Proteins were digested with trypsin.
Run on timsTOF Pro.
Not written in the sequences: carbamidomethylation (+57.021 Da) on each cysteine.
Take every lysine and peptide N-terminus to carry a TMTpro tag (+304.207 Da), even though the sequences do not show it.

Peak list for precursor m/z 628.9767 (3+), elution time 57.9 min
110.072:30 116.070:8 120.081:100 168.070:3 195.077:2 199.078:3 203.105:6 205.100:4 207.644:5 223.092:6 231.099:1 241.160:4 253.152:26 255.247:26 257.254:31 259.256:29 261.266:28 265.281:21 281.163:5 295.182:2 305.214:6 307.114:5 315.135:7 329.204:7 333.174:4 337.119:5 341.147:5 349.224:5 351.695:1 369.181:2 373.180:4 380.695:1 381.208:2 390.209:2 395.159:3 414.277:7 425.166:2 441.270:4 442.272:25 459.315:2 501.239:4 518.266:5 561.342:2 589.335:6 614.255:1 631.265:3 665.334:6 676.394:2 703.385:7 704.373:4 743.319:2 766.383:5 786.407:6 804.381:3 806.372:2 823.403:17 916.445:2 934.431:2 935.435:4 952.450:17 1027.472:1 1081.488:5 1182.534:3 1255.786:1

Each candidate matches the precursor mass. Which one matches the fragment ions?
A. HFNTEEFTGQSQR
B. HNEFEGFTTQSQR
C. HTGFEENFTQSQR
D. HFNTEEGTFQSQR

Answer: D

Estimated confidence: 99%
Peak identities: imm(H) 110.072 | imm(F) 120.081 | int. TE 231.099 | cleaved tag 305.214 | y5++ 333.174 | y3-NH3+ 373.180 | y3+ 390.209 | a1+ 414.277 | b1+ 442.272 | y4-NH3+ 501.239 | y4+ 518.266 | a2+ 561.342 | b2+ 589.335 | y5+ 665.334 | b3+ 703.385 | y6+ 766.383 | y7-NH3+ 806.372 | y7+ 823.403 | b5-NH3+ 916.445 | y8-H2O+ 934.431 | y8+ 952.450 | y9+ 1081.488 | y10+ 1182.534